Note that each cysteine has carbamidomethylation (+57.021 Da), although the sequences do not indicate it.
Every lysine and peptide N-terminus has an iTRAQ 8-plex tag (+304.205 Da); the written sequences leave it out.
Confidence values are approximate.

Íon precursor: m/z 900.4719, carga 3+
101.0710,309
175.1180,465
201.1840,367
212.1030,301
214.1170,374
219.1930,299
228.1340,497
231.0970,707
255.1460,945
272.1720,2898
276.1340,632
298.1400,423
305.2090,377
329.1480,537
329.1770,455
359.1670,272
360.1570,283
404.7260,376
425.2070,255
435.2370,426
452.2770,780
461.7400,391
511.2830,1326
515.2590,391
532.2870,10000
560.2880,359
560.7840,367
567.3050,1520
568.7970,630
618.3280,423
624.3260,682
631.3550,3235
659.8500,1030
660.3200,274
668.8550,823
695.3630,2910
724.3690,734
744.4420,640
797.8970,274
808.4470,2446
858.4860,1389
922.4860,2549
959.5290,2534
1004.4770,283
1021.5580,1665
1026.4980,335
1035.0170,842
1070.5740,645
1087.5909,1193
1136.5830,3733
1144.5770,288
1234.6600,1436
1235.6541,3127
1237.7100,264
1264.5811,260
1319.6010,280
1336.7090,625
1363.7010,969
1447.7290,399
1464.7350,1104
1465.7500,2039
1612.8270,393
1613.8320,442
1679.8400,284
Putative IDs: {"FDGALNVDVTEFQTNLVPYPR": "99%"}
Chemical formula: C116[13C]7H187N30[15N]O37 | Precursor error: +1.1 ppm | Explained intensity: 81% | Taxon: Phaeodactylum tricornutum | Neutral mass: 2698.394 Da
Labelled peaks: 101.0710 is Q immonium | 175.1180 is y1 | 214.1170 is int(NV) | 228.1340 is int(LN) | 231.0970 is int(TE) | 255.1460 is y2-NH3 | 272.1720 is y2 | 276.1340 is int(FQ) | 435.2370 is y3 | 452.2770 is b1 | 515.2590 is y4-NH3 | 532.2870 is y4 | 567.3050 is b2 | 624.3260 is b3 | 631.3550 is y5 | 695.3630 is b4 | 724.3690 is y12-NH3^2 | 744.4420 is y6 | 808.4470 is b5 | 858.4860 is y7 | 922.4860 is b6 | 959.5290 is y8 | 1021.5580 is b7 | 1070.5740 is y9-NH3 | 1087.5909 is y9 | 1136.5830 is b8 | 1234.6600 is y10 | 1235.6541 is b9 | 1336.7090 is b10 | 1363.7010 is y11 | 1447.7290 is b11-H2O | 1464.7350 is y12 | 1465.7500 is b11 | 1612.8270 is b12 | 1613.8320 is b12 M+1

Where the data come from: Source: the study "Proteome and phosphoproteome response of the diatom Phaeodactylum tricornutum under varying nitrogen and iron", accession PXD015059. The sample under study is from Phaeodactylum tricornutum. Conditions of this sample: material: cells. For digestion, trypsin was used. Spectrometer: LTQ Orbitrap Velos.